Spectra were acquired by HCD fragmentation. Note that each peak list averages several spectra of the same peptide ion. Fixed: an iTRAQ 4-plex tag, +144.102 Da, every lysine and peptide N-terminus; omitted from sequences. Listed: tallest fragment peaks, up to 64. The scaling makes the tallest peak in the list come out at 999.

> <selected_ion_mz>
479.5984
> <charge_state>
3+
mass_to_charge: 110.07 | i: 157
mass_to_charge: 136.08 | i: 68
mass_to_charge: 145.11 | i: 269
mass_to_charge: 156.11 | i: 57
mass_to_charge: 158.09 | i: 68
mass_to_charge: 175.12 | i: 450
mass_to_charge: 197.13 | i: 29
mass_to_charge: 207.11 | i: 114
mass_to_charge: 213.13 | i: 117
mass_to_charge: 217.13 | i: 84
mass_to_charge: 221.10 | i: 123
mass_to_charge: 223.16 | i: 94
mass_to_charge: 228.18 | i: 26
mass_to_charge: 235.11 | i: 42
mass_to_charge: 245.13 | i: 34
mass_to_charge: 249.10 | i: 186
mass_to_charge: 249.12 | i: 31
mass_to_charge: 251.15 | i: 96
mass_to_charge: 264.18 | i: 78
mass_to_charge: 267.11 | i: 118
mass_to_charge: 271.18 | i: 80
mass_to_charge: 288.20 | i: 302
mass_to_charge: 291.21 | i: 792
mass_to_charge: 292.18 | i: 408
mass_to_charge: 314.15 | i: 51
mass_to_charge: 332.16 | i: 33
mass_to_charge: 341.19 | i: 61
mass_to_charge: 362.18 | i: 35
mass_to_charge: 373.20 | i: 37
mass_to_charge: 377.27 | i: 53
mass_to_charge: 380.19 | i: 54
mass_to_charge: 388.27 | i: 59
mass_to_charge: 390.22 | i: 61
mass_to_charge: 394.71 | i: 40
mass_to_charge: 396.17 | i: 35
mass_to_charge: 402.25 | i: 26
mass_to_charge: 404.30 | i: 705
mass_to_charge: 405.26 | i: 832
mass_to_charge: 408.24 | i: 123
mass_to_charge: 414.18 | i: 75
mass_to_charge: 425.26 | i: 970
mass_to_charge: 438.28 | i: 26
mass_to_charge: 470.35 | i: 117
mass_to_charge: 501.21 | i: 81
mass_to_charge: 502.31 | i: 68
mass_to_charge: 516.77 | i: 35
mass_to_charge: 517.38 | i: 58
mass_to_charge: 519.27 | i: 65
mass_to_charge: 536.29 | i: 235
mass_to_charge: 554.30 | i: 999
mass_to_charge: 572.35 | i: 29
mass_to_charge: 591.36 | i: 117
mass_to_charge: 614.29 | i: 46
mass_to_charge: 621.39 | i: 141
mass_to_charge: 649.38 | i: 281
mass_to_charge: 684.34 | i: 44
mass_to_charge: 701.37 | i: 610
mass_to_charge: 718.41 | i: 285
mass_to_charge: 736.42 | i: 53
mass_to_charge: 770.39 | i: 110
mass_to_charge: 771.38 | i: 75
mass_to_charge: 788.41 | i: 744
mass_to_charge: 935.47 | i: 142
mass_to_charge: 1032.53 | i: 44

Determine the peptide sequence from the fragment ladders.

The neutral mass is 1435.773 Da for the 3+ precursor at m/z 479.5984.

y series (read from the C-terminus; start 19.018, water plus a proton):
y1 175.12: +156.10 = R
y2 288.20: +113.08 = L/I
y3 425.26: +137.06 = H
y4 554.30: +129.04 = E
y5 701.37: +147.07 = F
y6 788.41: +87.04 = S
y7 935.47: +147.06 = F
y8 1032.53: +97.06 = P
Remaining mass between the last y ion and MH+: 404.25 = a gap that may be F + L/I, after taking off the terminal +144.10 (this step gives no order)

b series, read from the N-terminus, starting from a proton (1.007):
b1 292.18: +291.17 = F with the terminal +144.10
b2 405.26: +113.08 = L/I
b3 502.31: +97.05 = P
b4 649.38: +147.07 = F
b5 736.42: +87.04 = S

The assignment is FLPFSFEHIR, and calculation gives its mass as 1435.773 Da. The steps do not tell L from I, so the letters chosen there are not shown by the ladders.

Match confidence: 0.99
Interpreted peaks:
110.07 immonium H
145.11 cleaved tag
158.09 y1-17
175.12 y1
207.11 int(FS-28)
213.13 y3^2
217.13 int(PF-28)
223.16 int(HI-28)
235.11 int(FS)
245.13 int(PF)
249.10 int(EH-18)
251.15 int(HI)
264.18 a1
267.11 int(EH)
271.18 y2-17
288.20 y2
292.18 b1
314.15 int(PFS-18)
332.16 int(PFS)
362.18 int(EHI-18)
377.27 a2
380.19 int(EHI)
394.71 y6^2
396.17 int(FEH-18)
405.26 b2
408.24 y3-17
414.18 int(FEH)
425.26 y3
501.21 int(SFEH)
502.31 b3
516.77 y8^2
536.29 y4-18
554.30 y4
621.39 a4
649.38 b4
684.34 y5-17
701.37 y5
718.41 b5-18
736.42 b5
770.39 y6-18
771.38 y6-17
788.41 y6
935.47 y7
1032.53 y8